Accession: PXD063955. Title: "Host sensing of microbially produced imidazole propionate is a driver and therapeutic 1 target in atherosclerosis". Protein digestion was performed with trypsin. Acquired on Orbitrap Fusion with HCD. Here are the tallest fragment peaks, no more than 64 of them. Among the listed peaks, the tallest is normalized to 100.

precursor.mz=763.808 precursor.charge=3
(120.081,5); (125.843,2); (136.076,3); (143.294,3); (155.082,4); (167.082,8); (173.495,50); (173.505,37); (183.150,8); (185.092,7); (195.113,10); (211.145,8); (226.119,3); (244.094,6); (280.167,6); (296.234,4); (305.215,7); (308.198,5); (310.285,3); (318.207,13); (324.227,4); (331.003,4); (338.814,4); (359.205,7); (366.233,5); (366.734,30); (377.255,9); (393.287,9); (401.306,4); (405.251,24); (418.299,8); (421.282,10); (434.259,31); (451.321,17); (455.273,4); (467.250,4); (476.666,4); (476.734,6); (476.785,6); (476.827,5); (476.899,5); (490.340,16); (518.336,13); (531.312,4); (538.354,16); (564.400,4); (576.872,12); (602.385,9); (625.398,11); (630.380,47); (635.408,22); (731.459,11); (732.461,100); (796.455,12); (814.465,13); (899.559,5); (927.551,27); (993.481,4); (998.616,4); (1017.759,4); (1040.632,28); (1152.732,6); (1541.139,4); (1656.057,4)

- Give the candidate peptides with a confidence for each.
  (tmtpro)-EPVPSILPPPLIPPSK(tmtpro) [99%]

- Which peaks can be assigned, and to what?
  732.461 (y4); 630.380 (b3); 434.259 (b1); 366.734 (y4(2+)); 1040.632 (b7); 927.551 (b6); 405.251 (int LPPP); 635.408 (y3); 451.321 (y1); 538.354 (y2); 518.336 (int PPPLI); 814.465 (b5); 318.207 (y3(2+)); 796.455 (b5-H2O); 576.872 (y8(2+)); 625.398 (y9(2+)); 421.282 (int ILPP); 195.113 (int PP); 602.385 (a3); 211.145 (int LP); 167.082 (int PS-H2O); 183.150 (int LP-CO); 185.092 (int PS); 305.215 (cleaved tag); 1152.732 (y8); 308.198 (int LPP); 899.559 (a6); 531.312 (b2); 324.227 (int ILP)

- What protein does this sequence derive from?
  Epidermal growth factor receptor substrate 15-like 1 (Eps15l1, Q60902), residues 198 to 213.